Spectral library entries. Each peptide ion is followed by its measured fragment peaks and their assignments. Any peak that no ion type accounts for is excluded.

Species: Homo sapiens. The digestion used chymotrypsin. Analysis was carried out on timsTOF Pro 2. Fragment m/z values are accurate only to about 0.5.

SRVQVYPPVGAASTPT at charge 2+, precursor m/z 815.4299
733.41:100 b6
613.36:34 b12^2
577.84:29 b11^2
734.42:27 b6+i
897.47:24 y10
542.32:19 a5
898.47:17 y10+i
570.36:16 b5
1026.57:13 b9
707.40:13 b14^2
217.15:11 y2
1413.70:10 b14
1414.71:9 b14+i
1154.59:5 b11
571.36:4 b5+i
476.26:4 y5
800.43:4 y9
604.32:4 y7
318.20:3 y3
552.33:3 b5-18
705.42:3 a6
685.38:3 y8-18
1225.64:3 b12
Probability correct: 99%